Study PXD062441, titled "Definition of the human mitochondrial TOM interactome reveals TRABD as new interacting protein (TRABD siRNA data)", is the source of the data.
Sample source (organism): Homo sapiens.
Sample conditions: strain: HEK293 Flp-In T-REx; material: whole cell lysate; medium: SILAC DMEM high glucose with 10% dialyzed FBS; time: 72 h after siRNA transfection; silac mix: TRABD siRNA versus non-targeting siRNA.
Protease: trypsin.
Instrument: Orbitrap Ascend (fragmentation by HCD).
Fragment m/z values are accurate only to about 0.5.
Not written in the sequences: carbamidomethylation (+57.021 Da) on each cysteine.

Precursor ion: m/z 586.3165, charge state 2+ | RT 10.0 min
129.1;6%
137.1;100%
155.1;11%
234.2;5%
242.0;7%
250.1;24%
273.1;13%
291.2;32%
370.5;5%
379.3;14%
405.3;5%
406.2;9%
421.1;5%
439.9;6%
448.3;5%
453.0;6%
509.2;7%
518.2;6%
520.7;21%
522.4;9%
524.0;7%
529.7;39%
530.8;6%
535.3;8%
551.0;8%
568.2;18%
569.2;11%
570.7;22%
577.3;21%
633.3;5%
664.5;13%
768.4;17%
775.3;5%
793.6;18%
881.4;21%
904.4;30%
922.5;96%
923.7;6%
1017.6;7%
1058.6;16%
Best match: LK[+8.0142]EEEEDK[+8.0142]K[+8.0142], high, 99%
Formula: C30[13C]18H82N6[15N]6O20
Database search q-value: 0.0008
Protein match: Calreticulin (CALR, P27797)
Protein's organism: Homo sapiens
Residues whose order the peaks leave open: none
Annotation: y1+ 155.1, y2+ 291.2, y3+ 406.2, y4+ 535.3, y5+ 664.5, y6+ 793.6, y7+ 922.5, y8+ 1058.6, y8++ 529.7, b2+ 250.1, b3+ 379.3, b7+ 881.4, b8+ 1017.6, y1-H2O+ 137.1, y2-H2O+ 273.1, y4-NH3+ 518.2, y6-H2O+ 775.3, y8-H2O++ 520.7, p-H2O++ 577.3